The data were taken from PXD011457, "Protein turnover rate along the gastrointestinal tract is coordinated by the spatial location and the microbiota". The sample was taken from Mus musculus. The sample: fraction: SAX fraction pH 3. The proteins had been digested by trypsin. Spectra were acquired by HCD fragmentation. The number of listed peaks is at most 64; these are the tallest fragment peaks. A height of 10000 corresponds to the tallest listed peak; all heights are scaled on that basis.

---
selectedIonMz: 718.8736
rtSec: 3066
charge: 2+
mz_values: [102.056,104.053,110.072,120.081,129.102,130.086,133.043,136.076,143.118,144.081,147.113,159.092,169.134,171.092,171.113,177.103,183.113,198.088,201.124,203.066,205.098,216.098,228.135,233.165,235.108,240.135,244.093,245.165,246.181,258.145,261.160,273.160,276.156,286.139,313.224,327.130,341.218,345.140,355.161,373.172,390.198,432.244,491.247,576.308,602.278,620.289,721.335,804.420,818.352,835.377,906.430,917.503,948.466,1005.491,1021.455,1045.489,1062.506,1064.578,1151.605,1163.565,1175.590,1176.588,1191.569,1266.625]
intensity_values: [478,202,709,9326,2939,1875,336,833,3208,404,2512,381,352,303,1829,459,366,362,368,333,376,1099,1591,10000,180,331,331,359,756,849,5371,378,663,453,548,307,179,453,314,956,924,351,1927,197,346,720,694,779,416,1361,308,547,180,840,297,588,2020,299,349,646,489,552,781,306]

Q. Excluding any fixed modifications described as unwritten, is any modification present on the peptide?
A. No, none to report.

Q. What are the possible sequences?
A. GLDSFLTRDGEVK
Match probability: 0.99

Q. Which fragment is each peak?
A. 102.056 (immonium E) | 120.081 (immonium F) | 129.102 (y(1)-H2O) | 130.086 (y(1)-NH3) | 143.118 (a(2)) | 147.113 (y(1)) | 171.113 (b(2)) | 203.066 (internal DS) | 235.108 (internal SF) | 246.181 (y(2)) | 258.145 (a(3)) | 286.139 (b(3)) | 355.161 (b(4)-H2O) | 373.172 (b(4)) | 432.244 (y(4)) | 576.308 (y(10)++) | 804.420 (y(7)) | 917.503 (y(8)) | 1005.491 (b(9)) | 1045.489 (b(10)-NH3) | 1064.578 (y(9)) | 1151.605 (y(10)) | 1163.565 (a(11)) | 1191.569 (b(11)) | 1266.625 (y(11))
Looks chimeric with: LFIGGLNTETNEK (2+, m/z 718.38): 261.160 (b(2)) | 276.156 (y(2)) | 390.198 (y(3)) | 491.247 (y(4)) | 620.289 (y(5)) | 721.335 (y(6)) | 835.377 (y(7)) | 948.466 (y(8)) | 1062.506 (y(10)) | 1175.590 (y(11))